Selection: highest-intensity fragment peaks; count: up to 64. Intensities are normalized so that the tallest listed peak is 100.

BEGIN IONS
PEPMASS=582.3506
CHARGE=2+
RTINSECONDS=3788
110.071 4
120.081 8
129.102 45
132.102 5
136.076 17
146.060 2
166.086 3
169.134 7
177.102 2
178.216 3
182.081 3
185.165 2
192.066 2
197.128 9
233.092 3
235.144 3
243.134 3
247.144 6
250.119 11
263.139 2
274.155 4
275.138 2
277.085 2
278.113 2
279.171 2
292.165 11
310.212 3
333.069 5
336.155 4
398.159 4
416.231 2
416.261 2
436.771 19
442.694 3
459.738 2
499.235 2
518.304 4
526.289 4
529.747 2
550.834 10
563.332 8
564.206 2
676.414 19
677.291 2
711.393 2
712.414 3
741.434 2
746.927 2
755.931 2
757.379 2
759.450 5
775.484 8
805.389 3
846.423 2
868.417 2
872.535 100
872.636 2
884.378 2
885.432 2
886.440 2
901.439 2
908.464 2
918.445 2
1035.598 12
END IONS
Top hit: KYPVLFQRI (99%)
Formula: C57H90N14O12
Error: +0.3 ppm
Explained intensity: 57%
Protein's organism: Homo sapiens
Peak annotations:
m/z 132.102: y1
m/z 416.261: y3
m/z 563.332: y4
m/z 676.414: y5
m/z 775.484: y6
m/z 872.535: y7
m/z 436.771: y7++
m/z 1035.598: y8
m/z 518.304: y8++
m/z 292.165: b2
m/z 274.155: b2-H2O
m/z 275.138: b2-NH3
m/z 169.134: PV-CO internal
m/z 197.128: PV internal
m/z 310.212: PVL internal
m/z 120.081: imm. F
m/z 136.076: imm. Y

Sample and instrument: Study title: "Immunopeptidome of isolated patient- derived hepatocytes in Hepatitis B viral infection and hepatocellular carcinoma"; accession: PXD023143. The sample comes from Homo sapiens. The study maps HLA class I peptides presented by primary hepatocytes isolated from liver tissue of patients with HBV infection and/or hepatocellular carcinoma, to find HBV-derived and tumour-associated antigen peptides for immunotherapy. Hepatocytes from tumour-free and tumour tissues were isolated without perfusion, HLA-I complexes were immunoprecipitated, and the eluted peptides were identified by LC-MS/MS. Sample conditions: extract: HLA-I bound peptides (immunoprecipitation). The analysis was done without digesting the sample with a protease. Acquired on Orbitrap Fusion Lumos with HCD.